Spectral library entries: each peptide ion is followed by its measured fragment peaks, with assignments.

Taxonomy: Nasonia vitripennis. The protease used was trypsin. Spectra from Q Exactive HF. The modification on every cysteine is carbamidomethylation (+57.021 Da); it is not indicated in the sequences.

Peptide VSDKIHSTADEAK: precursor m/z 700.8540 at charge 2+
• 129.103 — 100 y1-H2O+,
• 138.055 — 16,
• 147.112 — 46 y1+,
• 175.118 — 15,
• 218.149 — 45 y2+,
• 543.314 — 25 b5+,
• 634.295 — 14 y6+,
• 651.318 — 17 y12++,
• 691.847 — 23 p-H2O++,
• 705.355 — 16,
• 721.335 — 23 y7+,
• 800.365 — 15,
• 858.390 — 71 y8+,
• 1183.551 — 15 b11+
Match probability: 99%

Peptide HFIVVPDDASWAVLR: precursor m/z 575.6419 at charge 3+
• 120.081 — 67 imm(F),
• 129.102 — 34,
• 130.065 — 17,
• 130.086 — 10,
• 132.080 — 10,
• 136.075 — 33,
• 143.117 — 10 int(AV-CO),
• 147.112 — 17,
• 157.133 — 14,
• 159.091 — 76 imm(W),
• 171.113 — 10 int(AV),
• 173.128 — 11,
• 175.118 — 53 y1+,
• 185.092 — 10 int(PD-CO),
• 185.128 — 13,
• 185.165 — 13 int(IV-CO),
• 187.087 — 9,
• 187.144 — 11,
• 199.181 — 13,
• 201.122 — 13,
• 213.086 — 24 int(PD),
• 213.161 — 9 int(IV),
• 215.139 — 12,
• 233.165 — 20 int(FI-CO),
• 246.124 — 11 int(SW-CO),
• 257.139 — 13 a2+,
• 261.159 — 20 int(FI),
• 271.176 — 8 y2-NH3+,
• 274.118 — 10 int(SW),
• 285.134 — 42 b2+,
• 288.203 — 18 y2+,
• 314.180 — 9 y5-NH3++,
• 328.113 — 64 int(PDD),
• 380.207 — 17 b3-H2O+,
• 387.270 — 29 y3+,
• 398.219 — 29 b3+,
• 399.150 — 13 int(PDDA),
• 458.308 — 100 y4+,
• 483.270 — 9,
• 497.286 — 81 b4+,
• 500.786 — 8,
• 501.290 — 13,
• 565.285 — 11 y10++,
• 568.362 — 22 a5+,
• 571.320 — 19,
• 596.355 — 95 b5+,
• 599.341 — 9,
• 634.325 — 9,
• 644.388 — 62 y5+,
• 658.361 — 10,
• 731.417 — 80 y6+,
• 791.407 — 16,
• 802.457 — 25 y7+,
• 850.393 — 11,
• 851.395 — 14,
• 890.473 — 13,
• 917.477 — 21 y8+,
• 923.463 — 20 b8+,
• 936.508 — 9,
• 964.564 — 8,
• 1032.508 — 23 y9+,
• 1063.520 — 10 b10-H2O+,
• 1129.569 — 13 y10+,
• 1130.555 — 8
Match probability: 99%